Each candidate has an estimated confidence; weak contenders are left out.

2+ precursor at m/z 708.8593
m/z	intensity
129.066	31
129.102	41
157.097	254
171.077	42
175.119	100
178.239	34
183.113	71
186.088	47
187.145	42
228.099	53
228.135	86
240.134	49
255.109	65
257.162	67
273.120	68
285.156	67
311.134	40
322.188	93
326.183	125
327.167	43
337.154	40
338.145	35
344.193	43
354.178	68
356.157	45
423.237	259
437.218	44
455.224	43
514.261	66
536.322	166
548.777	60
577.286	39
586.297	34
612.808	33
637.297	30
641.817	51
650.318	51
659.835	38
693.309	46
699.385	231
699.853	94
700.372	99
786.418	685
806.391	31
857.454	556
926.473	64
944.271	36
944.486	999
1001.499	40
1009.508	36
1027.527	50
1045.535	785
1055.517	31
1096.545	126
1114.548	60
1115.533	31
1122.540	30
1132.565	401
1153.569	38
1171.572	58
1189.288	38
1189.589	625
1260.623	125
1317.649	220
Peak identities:
944.486  y(8)
1045.535  y(9)
786.418  y(6)
1189.589  y(11)
857.454  y(7)
1132.565  y(10)
423.237  y(3)
157.097  b(2)
699.385  y(5)
1317.649  y(13)
536.322  y(4)
1260.623  y(12)
175.119  y(1)
699.853  p-H2O++
322.188  y(2)
228.135  b(3)
354.178  b(5)-H2O
273.120  int GAGS
285.156  b(4)
257.162  a(4)
514.261  y(9)-H2O++
926.473  y(8)-H2O
1114.548  y(10)-H2O
1171.572  y(11)-H2O
650.318  y(13)-H2O++
1027.527  y(9)-H2O
186.088  int GAG
455.224  b(6)-H2O
129.102  a(2)
586.297  y(11)-H2O++
1115.533  y(10)-NH3
129.066  int GA
Candidate sequences:
1. VGAGSTSASYITFR, probability 99%
Mods: none; Chemical formula: C62H97N17O21; Calculated mass: 1415.7045 Da; Error: -0.3 ppm; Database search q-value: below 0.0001; Protein match: EGF-like domain-containing protein (CELE_R09H10.5, Q21884); Position in protein: 1459-1472; Organism: Caenorhabditis elegans; Neutral mass: 1415.704 Da; Residues the ladder does not order: none

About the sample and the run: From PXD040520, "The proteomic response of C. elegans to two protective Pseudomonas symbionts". Taxon: Caenorhabditis elegans. Protease used: trypsin. Fragmentation was carried out by HCD, with Orbitrap Fusion Lumos as the instrument.